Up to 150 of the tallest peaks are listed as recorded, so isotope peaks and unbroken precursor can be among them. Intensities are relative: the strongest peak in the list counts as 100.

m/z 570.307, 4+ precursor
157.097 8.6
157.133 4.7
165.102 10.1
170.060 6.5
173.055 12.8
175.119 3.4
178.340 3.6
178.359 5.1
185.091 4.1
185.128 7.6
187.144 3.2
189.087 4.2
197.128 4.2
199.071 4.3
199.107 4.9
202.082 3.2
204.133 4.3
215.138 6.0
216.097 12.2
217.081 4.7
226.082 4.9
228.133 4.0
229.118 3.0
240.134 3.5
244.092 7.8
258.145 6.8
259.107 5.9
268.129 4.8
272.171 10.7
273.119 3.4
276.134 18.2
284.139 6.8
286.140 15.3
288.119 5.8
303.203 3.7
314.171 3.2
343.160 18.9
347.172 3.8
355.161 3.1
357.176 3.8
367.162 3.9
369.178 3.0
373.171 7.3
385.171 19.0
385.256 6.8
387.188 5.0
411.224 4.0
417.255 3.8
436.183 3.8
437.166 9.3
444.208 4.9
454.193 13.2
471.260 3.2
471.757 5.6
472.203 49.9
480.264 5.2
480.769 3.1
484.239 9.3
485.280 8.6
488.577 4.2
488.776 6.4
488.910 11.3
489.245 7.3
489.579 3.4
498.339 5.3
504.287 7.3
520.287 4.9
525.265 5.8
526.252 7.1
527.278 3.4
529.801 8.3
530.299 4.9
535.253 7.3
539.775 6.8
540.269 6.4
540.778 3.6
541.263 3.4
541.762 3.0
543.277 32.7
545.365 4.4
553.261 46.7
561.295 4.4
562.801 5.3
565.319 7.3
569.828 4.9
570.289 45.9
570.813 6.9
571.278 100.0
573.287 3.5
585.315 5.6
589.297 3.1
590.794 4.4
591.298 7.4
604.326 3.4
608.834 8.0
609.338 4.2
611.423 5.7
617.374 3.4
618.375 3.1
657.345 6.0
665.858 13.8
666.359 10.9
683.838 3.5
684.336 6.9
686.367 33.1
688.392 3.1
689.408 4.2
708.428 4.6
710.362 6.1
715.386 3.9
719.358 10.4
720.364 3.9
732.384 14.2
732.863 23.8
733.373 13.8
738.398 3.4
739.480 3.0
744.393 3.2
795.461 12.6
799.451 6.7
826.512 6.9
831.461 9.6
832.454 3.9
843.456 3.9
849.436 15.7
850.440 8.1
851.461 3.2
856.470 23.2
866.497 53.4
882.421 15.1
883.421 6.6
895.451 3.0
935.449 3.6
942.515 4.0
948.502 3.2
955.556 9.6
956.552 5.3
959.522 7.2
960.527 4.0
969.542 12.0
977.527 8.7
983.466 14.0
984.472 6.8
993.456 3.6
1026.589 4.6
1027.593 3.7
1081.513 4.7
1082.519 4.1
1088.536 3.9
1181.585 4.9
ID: SELKDLYVNSAVQVDISGGRK [almost certain]
PTMs: none | Calculated monoisotopic mass: 2277.1965 Da | Bond coverage: 13 of 20 | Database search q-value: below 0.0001 | Residues whose order the peaks leave open: S1-E2, L3-D5, V14-D15, G18-K21
Fragment annotation: [(686.37, "b6"), (849.44, "b7"), (665.86, "y13^2"), (666.36, "y13^2 iso1"), (831.46, "y8"), (529.80, "y10^2"), (850.44, "b7 iso1"), (608.83, "y12^2"), (565.32, "y11^2"), (504.29, "y5"), (959.52, "y9"), (657.35, "y13-NH3^2"), (471.76, "y9-NH3^2"), (480.26, "y9^2"), (530.30, "y10^2 iso1"), (217.08, "b2"), (199.07, "b2-H2O"), (609.34, "y12^2 iso1"), (189.09, "a2"), (960.53, "y9 iso1"), (715.39, "y14^2"), (417.26, "y4"), (573.29, "b5"), (617.37, "y6"), (948.50, "b8"), (471.26, "y9-H2O^2"), (480.77, "y9^2 iso1")]

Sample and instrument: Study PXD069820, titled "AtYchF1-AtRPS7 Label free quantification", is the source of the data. Sampled organism(s): Arabidopsis thaliana. Experimental condition: material: whole seedlings; time: 11 days old. Enzyme used for proteolysis: trypsin. Acquisition: HCD on Orbitrap Fusion Lumos.